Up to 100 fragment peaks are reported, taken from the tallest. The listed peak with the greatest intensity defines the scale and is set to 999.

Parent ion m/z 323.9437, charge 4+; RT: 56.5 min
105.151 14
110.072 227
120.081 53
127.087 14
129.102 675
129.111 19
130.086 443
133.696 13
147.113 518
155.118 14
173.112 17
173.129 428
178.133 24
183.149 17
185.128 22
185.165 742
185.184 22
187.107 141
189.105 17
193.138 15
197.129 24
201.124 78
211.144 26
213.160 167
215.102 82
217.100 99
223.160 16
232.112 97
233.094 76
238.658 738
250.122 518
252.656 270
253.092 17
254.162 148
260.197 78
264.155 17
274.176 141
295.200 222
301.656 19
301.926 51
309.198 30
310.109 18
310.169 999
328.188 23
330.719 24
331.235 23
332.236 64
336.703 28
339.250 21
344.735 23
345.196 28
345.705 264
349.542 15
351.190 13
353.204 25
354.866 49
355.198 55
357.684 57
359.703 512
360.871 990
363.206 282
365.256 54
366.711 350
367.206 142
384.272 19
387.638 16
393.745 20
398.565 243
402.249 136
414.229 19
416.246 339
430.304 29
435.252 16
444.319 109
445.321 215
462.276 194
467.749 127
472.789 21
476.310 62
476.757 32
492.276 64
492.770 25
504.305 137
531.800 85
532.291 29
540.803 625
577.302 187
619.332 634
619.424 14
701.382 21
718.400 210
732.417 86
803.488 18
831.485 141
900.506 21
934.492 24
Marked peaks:
147.113 → y1 +K
250.122 → y2 +C
363.206 → y3 +L
462.276 → y4 +V
577.302 → y5 +D
357.684 → y6++ +H
414.229 → y7++ +I
492.276 → y8++ +R
540.803 → y9++ +P
360.871 → y9+++
398.565 → y10+++ +L
213.160 → b2 +VL
831.485 → b7
416.246 → b7++
129.102 → y1-H2O
130.086 → y1-NH3
232.112 → y2-H2O
233.094 → y2-NH3
345.196 → y3-H2O
531.800 → y9-H2O++
532.291 → y9-NH3++
185.165 → a2
803.488 → a7
183.149 → LP-CO internal
187.107 → DV-CO internal
189.105 → LC-CO internal
211.144 → LP internal
215.102 → DV internal
217.100 → LC internal
253.092 → HD internal
254.162 → PR internal
328.188 → DVL internal
504.305 → PRIH internal
619.332 → PRIHD internal
718.400 → PRIHDV internal
110.072 → H immonium
Possible sequences:
#1 VLPRIHDVLCK (high, 99%)
Molecular formula: C58H101N17O14S
Calculated mass: 1291.7435 Da
Error: +1.7 ppm
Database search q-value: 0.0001
From protein: Leucine-rich PPR motif-containing protein, mitochondrial (Lrpprc, Q6PB66)
Protein's organism: Mus musculus
Order taken from the database: none

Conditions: Derived from Mus musculus. The enzyme used for digestion was trypsin. Acquired on Q Exactive HF with HCD.